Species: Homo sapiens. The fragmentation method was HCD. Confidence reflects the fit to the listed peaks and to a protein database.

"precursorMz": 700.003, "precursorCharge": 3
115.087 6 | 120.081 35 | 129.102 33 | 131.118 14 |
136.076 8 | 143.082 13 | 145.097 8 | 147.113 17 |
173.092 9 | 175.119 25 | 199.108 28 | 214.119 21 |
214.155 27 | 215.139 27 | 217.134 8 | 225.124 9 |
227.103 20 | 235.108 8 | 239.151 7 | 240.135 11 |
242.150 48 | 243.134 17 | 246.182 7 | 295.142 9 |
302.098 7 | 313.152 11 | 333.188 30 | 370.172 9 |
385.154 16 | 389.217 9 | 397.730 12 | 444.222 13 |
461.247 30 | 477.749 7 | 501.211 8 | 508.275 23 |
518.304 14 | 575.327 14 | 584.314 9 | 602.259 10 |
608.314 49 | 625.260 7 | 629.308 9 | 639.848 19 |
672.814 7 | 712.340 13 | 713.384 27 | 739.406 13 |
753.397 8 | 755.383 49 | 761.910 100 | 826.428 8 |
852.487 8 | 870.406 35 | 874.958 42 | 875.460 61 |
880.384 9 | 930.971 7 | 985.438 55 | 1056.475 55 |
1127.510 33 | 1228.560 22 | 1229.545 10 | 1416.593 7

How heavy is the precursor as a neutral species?
Take the m/z, subtract 1.00728, multiply what remains by 3, and you get 2096.987 Da.

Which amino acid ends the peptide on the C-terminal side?
Residue: arginine (R).

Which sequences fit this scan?
LQKPSQGMTAADDFFQGTR [confident]

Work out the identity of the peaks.
- 175.119: y1
- 333.188: y3
- 461.247: y4
- 608.314: y5
- 755.383: y6
- 870.406: y7
- 985.438: y8
- 1056.475: y9
- 1127.510: y10
- 1228.560: y11
- 242.150: b2
- 739.406: b7
- 444.222: y4-17
- 225.124: b2-17
- 214.155: a2
- 115.087: int. AA-28
- 143.082: int. AA
- 145.097: int. TA-28
- 173.092: int. TA
- 295.142: int. FF
- 302.098: int. ADD
- 313.152: int. PSQ
- 370.172: int. PSQG
- 501.211: int. PSQGM
- 602.259: int. PSQGMT
- 120.081: imm F

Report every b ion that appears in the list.
b2 and b7.

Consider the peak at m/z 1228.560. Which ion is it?
Ion: y11. m/z: 1228.560. Corresponds to the last 11 residues (TAADDFFQGTR), charge 1+.

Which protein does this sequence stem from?
Dihydropyrimidinase-related protein 1 (CRMP1, Q14194), residues 76 to 94.

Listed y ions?
y1, y3, y4, y5, y6, y7, y8, y9, y10 and y11.